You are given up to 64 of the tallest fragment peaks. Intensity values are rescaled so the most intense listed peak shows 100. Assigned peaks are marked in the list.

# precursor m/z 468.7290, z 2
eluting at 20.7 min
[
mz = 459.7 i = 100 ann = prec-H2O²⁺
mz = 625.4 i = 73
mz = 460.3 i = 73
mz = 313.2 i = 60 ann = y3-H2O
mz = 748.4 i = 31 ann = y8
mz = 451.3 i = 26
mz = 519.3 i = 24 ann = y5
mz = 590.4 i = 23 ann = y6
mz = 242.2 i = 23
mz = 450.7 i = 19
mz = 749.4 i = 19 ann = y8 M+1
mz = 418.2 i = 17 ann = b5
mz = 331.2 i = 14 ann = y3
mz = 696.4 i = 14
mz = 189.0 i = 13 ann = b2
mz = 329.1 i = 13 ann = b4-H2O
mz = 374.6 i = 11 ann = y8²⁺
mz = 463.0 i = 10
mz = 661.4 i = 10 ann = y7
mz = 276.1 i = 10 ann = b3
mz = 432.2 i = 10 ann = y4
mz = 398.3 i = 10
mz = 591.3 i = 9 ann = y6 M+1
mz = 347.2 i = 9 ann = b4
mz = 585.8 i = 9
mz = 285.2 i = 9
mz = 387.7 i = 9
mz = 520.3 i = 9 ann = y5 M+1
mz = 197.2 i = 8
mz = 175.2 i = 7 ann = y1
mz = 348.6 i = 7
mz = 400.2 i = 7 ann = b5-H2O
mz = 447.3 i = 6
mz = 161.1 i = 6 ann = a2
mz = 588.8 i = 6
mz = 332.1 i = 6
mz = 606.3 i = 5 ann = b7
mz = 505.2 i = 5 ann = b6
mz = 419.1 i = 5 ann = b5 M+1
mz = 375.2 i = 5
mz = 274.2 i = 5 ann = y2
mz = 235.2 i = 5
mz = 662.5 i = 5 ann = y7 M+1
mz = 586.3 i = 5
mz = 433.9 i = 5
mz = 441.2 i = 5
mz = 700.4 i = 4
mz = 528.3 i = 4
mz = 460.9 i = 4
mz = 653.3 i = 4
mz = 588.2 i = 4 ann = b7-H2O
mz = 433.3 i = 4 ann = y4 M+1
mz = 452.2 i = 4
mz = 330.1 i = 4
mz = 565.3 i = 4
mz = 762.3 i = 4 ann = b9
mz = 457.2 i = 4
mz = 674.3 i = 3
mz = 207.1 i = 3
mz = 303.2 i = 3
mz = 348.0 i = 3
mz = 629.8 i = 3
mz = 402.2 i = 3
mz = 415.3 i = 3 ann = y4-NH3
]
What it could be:
  GMSAASTGVR	99%
Molecular formula: C36H65N13O14S; Monoisotopic mass: 935.4495 Da; Matched intensity: 54%; Stretches of unproven order: G1-M2

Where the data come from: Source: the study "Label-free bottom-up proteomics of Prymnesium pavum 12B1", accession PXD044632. Sample source (organism): Prymnesium parvum. Digest: trypsin. The measurements used Orbitrap Fusion as the mass spectrometer and CID for fragmentation. The fragment scans are low resolution (about ±0.5 m/z).